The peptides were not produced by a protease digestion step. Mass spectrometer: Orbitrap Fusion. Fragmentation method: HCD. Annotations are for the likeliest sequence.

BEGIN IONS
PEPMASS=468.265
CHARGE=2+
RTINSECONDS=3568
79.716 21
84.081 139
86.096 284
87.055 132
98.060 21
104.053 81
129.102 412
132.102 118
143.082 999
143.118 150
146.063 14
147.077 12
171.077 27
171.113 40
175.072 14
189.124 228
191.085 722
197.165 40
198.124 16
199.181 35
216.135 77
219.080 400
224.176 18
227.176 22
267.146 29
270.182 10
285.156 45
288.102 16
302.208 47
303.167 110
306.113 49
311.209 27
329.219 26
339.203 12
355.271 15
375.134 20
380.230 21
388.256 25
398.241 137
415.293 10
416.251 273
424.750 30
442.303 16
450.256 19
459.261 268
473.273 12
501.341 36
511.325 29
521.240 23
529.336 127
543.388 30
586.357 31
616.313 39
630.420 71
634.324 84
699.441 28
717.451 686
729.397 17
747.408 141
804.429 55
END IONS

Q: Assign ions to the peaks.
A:
mz,ion
191.085,a2
717.451,y7
219.080,b2
86.096,imm. L/I
416.251,internal SSKI
459.261,p-H2O++
189.124,y2
747.408,b7
84.081,imm. K-NH3
132.102,y1
303.167,internal SSK
634.324,b6
104.053,imm. M
216.135,internal SK
630.420,y6
804.429,b8
306.113,b3
302.208,y3
285.156,internal SSK-H2O
171.113,y2-H2O
616.313,b6-H2O
199.181,internal II-CO
543.388,y5
424.750,y8++
699.441,y7-H2O
311.209,internal SKI-H2O
329.219,internal SKI
521.240,b5
227.176,internal II
375.134,b4-H2O
729.397,b7-H2O
442.303,internal SKII
288.102,b3-H2O
198.124,internal SK-H2O
355.271,internal KII
175.072,internal SS
147.077,internal SS-CO
415.293,y4

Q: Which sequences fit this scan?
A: SMSSKIIGI
ID confidence: near certain

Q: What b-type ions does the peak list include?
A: b2, b3, b5, b6, b7 and b8.

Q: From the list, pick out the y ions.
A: y1, y2, y3, y4, y5, y6, y7 and y8.

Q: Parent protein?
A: T-complex protein 1 subunit alpha (TCP1, P17987), residues 155 to 163.